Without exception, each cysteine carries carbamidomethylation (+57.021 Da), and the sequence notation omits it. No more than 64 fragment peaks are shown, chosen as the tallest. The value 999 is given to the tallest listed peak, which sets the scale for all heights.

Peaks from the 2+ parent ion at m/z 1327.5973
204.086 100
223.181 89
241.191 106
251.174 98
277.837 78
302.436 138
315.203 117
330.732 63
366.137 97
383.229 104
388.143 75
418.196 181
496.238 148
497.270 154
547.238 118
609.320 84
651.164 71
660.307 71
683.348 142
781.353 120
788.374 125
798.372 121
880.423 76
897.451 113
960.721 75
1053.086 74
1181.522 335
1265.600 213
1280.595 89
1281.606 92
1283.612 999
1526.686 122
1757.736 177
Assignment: [+42.0106]-LLNNWDVCADMVGTFTDTEDPAK (prob. 0.40)
Precursor neutral mass: 2653.180 Da
Matched peaks:
204.086 100 n/a
223.181 89 n/a
241.191 106 a2
251.174 98 b2-18
277.837 78 n/a
302.436 138 n/a
315.203 117 y3
330.732 63 n/a
366.137 97 n/a
383.229 104 b3
388.143 75 n/a
418.196 181 n/a
496.238 148 n/a
497.270 154 b4
547.238 118 n/a
609.320 84 n/a
651.164 71 n/a
660.307 71 y6
683.348 142 b5
781.353 120 b6-17
788.374 125 n/a
798.372 121 b6
880.423 76 b7-17
897.451 113 b7
960.721 75 n/a
1053.086 74 n/a
1181.522 335 y11
1265.600 213 n/a
1280.595 89 y12
1281.606 92 y12 iso1
1283.612 999 n/a
1526.686 122 y14
1757.736 177 y16

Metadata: Biological source: Homo sapiens. Conditions of this sample: material: wound fluid; clinical group: fingertip amputation wound; treatment: silicone finger cap. Proteolytic enzyme: trypsin. Mass spectrometer: Q Exactive HF.